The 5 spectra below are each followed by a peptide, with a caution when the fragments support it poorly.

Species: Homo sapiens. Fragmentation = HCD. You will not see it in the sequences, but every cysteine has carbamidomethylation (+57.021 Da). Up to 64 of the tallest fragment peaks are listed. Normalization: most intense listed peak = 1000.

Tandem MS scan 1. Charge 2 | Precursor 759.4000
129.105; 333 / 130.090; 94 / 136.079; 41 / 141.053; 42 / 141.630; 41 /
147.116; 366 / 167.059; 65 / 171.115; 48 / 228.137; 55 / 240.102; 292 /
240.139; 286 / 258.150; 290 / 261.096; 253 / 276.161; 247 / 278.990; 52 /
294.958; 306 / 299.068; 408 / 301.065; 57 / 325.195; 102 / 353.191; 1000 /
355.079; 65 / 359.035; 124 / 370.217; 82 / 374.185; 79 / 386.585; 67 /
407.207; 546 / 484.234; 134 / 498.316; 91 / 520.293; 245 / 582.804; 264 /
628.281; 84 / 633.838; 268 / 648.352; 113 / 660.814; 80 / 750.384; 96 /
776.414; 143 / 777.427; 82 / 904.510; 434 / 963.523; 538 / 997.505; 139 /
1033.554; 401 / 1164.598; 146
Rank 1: (ac)-ILESEKQQIMEK
Confidence: 90%
Species: Homo sapiens; Stretches of unproven order: I1-S4, K6-E11
Peak annotations:
mz,ion
147.116,y1
258.150,y2-H2O
750.384,prec-H2O^2+
904.510,y7
1033.554,y8

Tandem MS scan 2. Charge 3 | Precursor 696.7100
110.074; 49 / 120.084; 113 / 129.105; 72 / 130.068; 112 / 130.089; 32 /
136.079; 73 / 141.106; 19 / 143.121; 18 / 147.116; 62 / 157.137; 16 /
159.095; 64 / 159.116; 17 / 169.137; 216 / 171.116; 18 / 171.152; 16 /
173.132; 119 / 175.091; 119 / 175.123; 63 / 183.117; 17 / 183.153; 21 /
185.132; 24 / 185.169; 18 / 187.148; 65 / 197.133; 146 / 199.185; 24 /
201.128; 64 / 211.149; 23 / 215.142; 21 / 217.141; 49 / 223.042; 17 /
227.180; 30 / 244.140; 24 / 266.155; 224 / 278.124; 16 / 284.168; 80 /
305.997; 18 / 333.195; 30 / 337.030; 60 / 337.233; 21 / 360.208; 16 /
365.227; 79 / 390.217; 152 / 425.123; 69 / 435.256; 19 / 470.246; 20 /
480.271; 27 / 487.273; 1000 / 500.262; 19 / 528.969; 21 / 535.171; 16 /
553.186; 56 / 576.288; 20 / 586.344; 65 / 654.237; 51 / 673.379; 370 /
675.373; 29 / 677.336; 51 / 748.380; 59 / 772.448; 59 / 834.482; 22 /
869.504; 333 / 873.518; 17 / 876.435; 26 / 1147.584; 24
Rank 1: (carb)-NNTLHPLWTVPVSVPGGTR
Confidence: 60%
Peak annotations:
mz,ion
110.074,Imm-H
244.140,y5^2+
390.217,y4

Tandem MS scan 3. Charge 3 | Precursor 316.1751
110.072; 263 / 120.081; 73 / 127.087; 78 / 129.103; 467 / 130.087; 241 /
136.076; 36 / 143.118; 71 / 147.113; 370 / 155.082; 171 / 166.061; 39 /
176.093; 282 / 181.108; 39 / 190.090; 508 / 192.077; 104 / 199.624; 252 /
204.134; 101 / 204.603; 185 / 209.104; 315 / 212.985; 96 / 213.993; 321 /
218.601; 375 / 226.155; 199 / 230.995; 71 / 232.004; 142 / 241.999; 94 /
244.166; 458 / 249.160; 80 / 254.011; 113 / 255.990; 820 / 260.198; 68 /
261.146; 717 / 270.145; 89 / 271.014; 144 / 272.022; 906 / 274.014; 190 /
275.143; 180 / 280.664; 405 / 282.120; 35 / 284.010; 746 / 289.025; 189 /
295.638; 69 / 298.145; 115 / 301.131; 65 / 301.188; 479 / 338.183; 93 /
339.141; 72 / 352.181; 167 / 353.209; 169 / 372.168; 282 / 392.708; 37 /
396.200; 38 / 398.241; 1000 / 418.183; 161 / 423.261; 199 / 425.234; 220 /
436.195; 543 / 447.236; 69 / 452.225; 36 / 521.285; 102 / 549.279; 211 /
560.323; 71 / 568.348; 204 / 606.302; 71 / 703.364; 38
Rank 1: PGSHGLPGPK
Confidence: 99%
Species: Homo sapiens; Stretches of unproven order: none
Peak annotations:
mz,ion
110.072,Imm-H
127.087,a2
129.103,y1-H2O
130.087,y1-NH3
147.113,y1
155.082,b2
190.090,b4^2+
199.624,y4^2+
218.601,b5^2+
226.155,y2-H2O
244.166,y2
275.143,b6^2+
282.120,internal GSH
301.188,y3
339.141,internal GSHG
352.181,b8^2+
353.209,y7^2+
398.241,y4
418.183,b5-H2O
425.234,y9^2+
436.195,b5
521.285,a6
549.279,b6
568.348,y6

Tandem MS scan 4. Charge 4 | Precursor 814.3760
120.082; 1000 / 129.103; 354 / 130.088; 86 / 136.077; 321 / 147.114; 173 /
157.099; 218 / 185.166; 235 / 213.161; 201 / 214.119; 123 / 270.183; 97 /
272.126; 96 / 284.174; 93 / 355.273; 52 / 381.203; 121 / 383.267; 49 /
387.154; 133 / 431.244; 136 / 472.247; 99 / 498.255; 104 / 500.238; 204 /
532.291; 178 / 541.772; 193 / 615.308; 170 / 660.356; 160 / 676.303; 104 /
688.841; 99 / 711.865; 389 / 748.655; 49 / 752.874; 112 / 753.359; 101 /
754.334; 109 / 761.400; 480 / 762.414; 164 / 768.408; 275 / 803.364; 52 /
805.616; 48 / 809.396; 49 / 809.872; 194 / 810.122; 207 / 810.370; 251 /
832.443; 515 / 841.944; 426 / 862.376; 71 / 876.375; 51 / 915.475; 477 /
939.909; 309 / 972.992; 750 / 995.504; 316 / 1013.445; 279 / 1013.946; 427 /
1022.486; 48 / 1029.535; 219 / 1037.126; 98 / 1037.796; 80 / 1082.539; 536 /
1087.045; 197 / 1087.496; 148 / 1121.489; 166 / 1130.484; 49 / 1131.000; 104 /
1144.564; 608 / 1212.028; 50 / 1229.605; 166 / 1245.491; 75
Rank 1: EECQKRCTN(deam)NIRCQFFSYATQTFHK
Confidence: 35%
Also possible: EECQKRCTNN(deam)IRCQFFSYATQTFHK (confidence 25%); EECQ(deam)KRCTNNIRCQFFSYATQTFHK (confidence 20%); EECQKRCTNNIRCQ(deam)FFSYATQTFHK (confidence 20%)
Peak annotations (first sequence):
mz,ion
120.082,Imm-F
129.103,y1-H2O
130.088,y1-NH3
136.077,Imm-Y
147.114,y1
284.174,y2
381.203,y6^2+
431.244,y3
498.255,y8^2+
532.291,y4
541.772,y9^2+
615.308,y10^2+
660.356,y5
688.841,y11^2+
752.874,y12^2+
761.400,y6
809.872,prec-H2O^4+
810.122,prec-NH3^4+
810.370,prec-NH3^4+ iso1
832.443,y7
939.909,b14^2+
995.504,y8
1013.445,b15^2+
1013.946,b15^2+ iso1
1082.539,y9
1121.489,b17-H2O^2+
1212.028,b18^2+
1229.605,y10

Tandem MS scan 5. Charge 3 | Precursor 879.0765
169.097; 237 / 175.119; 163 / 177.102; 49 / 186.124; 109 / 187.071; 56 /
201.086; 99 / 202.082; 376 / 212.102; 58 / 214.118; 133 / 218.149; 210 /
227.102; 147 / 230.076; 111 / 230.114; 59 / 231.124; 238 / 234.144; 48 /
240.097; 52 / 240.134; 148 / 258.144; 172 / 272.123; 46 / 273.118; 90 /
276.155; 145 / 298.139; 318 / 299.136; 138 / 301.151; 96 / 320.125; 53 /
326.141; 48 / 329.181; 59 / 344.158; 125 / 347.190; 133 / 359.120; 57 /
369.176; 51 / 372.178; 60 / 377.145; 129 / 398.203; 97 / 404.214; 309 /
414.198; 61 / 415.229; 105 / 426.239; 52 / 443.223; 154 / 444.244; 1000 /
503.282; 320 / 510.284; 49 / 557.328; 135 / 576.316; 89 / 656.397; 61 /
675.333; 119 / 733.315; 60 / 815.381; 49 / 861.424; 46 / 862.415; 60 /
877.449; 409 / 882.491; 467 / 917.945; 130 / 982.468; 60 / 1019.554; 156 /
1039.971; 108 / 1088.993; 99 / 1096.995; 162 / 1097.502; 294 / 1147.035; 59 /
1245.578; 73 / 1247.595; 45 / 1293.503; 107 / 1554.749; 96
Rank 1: AASNVNDEQDDEAEKHPEVLPAEK
Confidence: 99%
Species: Homo sapiens; Stretches of unproven order: A1-S3, Q9-K15, P17-E18, E23-K24
Peak annotations:
mz,ion
212.102,b3-H2O
230.114,b3
258.144,y2-H2O
273.118,internal ASN
276.155,y2
298.139,internal PAE
301.151,internal SNV
326.141,b4-H2O
329.181,y3-H2O
344.158,b4
347.190,y3
359.120,internal NDE
415.229,a5
426.239,y4-H2O
443.223,b5
444.244,y4
510.284,y9^2+
557.328,y5
656.397,y6
882.491,y8
917.945,y16^2+
982.468,y17^2+
1019.554,y9
1039.971,y18^2+
1096.995,y19^2+
1097.502,y19^2+ iso1